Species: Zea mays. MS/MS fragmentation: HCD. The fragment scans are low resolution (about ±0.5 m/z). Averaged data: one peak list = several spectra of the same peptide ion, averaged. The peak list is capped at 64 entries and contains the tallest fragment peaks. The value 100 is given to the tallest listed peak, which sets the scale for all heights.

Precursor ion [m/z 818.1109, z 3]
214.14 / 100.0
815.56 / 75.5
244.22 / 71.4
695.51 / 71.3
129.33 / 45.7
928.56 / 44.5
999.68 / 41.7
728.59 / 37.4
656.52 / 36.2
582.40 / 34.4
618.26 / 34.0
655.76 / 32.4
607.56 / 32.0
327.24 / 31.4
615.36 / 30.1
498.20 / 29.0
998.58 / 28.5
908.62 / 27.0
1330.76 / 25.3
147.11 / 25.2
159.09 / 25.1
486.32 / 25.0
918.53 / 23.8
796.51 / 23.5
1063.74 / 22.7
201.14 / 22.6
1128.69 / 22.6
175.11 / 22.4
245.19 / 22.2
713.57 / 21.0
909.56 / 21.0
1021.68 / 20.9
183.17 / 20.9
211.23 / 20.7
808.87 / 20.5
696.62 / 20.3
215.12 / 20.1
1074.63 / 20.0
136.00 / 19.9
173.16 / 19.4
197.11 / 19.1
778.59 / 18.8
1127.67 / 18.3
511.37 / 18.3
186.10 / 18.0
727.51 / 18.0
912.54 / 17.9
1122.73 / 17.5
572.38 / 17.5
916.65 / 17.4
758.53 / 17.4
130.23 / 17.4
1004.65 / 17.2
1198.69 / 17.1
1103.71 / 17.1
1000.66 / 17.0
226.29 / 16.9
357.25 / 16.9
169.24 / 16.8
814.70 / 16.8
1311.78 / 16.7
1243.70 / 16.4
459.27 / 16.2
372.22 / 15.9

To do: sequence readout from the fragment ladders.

The precursor at m/z 818.1109, charge 3+, has a neutral mass of 2451.311 Da.

Series: y; read from: C-terminus; start: water plus a proton (19.018):
y1 147.11: +128.09 = K/Q
y2 244.22: +97.11 = P
y3 357.25: +113.03 = L/I
y4 486.32: +129.07 = E
y5 615.36: +129.04 = E
y6 728.59: +113.23 = L/I
y7 815.56: +86.97 = S
y8 928.56: +113.00 = L/I
y9 999.68: +71.12 = A
y10 1128.69: +129.01 = E
y11 1243.70: +115.01 = D
y12 1330.76: +87.06 = S
Spacing between the final y ion and MH+: 1121.56 = a stretch of undetermined residues

Take a proton (1.007) as the start and read the b series from the N-terminus:
b2 214.14: +213.13 = a gap (could be G + R, or N + V, in either order)
b3 327.24: +113.10 = L/I
b 908.62: +581.38 = a stretch of undetermined residues
b 1021.68: +113.06 = L/I
b 1122.73: +101.05 = T

So far the sequence reads {213.13}L{581.38}LTSDEALSLEELP(K/Q), with masses in place of the unread parts. Read L as L or I.

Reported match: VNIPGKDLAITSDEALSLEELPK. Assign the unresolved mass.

VN weighs 213.111, for the gap of 213.13.
PGKDLA weighs 581.317, for the gap of 581.38.
Total: 2451.311 Da calculated, 2451.311 Da from the precursor.

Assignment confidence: near certain
Explained peaks:
147.11,y1
244.22,y2
357.25,y3
486.32,y4
615.36,y5
728.59,y6
815.56,y7
928.56,y8
999.68,y9
1128.69,y10
1243.70,y11
1330.76,y12
808.87,y15^2
1063.74,y20^2
214.14,b2
327.24,b3
908.62,b9
1021.68,b10
511.37,b10^2
1122.73,b11
727.51,b14^2
226.29,y2-H2O
197.11,b2-NH3
1004.65,b10-NH3
186.10,a2
1000.66,y9+i